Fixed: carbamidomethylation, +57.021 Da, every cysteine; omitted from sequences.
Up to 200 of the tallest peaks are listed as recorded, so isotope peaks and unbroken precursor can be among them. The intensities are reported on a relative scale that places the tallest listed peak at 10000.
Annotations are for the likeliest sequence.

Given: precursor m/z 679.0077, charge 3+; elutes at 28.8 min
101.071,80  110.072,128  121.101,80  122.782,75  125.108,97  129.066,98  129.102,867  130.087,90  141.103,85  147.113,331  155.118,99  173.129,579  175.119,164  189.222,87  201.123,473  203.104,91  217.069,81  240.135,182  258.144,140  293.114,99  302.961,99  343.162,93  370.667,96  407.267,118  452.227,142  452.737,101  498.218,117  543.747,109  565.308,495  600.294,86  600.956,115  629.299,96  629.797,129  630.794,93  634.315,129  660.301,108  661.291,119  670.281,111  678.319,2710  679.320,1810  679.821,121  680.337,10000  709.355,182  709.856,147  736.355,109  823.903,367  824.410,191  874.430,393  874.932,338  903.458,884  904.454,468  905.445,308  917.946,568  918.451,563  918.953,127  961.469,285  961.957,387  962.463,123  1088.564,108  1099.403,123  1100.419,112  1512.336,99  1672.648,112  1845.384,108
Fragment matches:
101.07  imm Q
129.10  y1-H2O
130.09  y1-NH3
147.11  y1
173.13  a2
201.12  b2
203.10  internal-TT
258.14  y2-NH3
452.23  y9 2+
600.29  b6-H2O
634.32  y6
709.36  y14 2+
709.86  y14 2+ isotope
736.36  b15-NH3 2+
823.90  b17 2+
824.41  b17 2+ isotope
874.43  y17 2+
874.93  y17 2+ isotope
903.46  y9
904.45  y9 isotope
917.95  y18 2+
918.45  y18 2+ isotope
918.95  y18 2+ 2nd isotope
961.47  y19 2+
1088.56  y11
Proposed peptides:
- LSSTTQNNTGKPATSSANQK [0.90]
Monoisotopic mass: 2033.9978 Da
Precursor error: +1.7 ppm
Protein: Integrator complex subunit 12 (INTS12, Q96CB8)
Position in protein: 310-329
Protein's organism: Homo sapiens
Precursor neutral mass: 2034.001 Da
Residues the ladder does not order: T4-Q6, N7-T9, G10-K11, P12-T14, S15-A17, N18-Q19

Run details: The sample was obtained from Homo sapiens. Enzyme used for proteolysis: trypsin. Dissociation method: HCD.